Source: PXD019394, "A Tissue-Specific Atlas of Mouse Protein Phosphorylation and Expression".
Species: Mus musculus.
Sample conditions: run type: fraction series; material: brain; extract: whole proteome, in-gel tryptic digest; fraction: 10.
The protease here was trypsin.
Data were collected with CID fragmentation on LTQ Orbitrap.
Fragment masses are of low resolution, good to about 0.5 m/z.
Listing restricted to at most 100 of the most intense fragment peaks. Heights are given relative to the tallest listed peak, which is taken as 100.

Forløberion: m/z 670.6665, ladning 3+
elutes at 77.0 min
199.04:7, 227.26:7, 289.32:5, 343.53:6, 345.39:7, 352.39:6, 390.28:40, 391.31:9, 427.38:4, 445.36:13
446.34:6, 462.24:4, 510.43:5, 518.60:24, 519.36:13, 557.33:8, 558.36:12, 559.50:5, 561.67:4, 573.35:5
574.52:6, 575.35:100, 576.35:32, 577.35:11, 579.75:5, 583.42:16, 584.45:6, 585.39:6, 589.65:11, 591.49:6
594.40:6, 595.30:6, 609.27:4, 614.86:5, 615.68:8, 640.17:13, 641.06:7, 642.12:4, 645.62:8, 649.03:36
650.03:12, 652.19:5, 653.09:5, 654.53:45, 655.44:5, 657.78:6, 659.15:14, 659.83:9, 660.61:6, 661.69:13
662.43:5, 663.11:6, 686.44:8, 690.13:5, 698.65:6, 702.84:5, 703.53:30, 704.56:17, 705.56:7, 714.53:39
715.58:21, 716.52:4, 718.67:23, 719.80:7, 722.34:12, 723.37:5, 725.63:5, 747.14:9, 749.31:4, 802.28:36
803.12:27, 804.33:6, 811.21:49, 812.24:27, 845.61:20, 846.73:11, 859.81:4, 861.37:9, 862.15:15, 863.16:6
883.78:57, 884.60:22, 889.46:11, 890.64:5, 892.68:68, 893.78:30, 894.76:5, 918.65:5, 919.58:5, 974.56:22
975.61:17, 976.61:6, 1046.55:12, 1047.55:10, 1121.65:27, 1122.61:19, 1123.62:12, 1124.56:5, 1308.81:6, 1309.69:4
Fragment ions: 227.26 is b2, 289.32 is y2, 390.28 is y3 or b3, 445.36 is y7^2, 557.33 is y5-18, 558.36 is y5-17, 559.50 is y5-17 iso1, 575.35 is y5, 576.35 is y5 iso1, 583.42 is y9^2, 649.03 is y10^2, 654.53 is b10^2, 686.44 is y6-17 or a6, 703.53 is y6, 704.56 is y6 iso1, 714.53 is b6, 715.58 is b6 iso1, 718.67 is b11^2, 747.14 is b12^2, 811.21 is b13^2 or y13^2, 845.61 is b7, 846.73 is b7 iso1, 861.37 is b14^2, 889.46 is y7, 890.64 is y7 iso1, 892.68 is y14^2, 918.65 is b15^2, 974.56 is b8, 975.61 is b8 iso1, 1121.65 is b9, 1122.61 is b9 iso1
Peptide candidates:
#1 ILYPQVMEFWQGQTNR [firm, 99%]
Mods: none
Chemical formula: C92H136N24O25S
Protein's organism: Mus musculus
Neutral mass: 2008.978 Da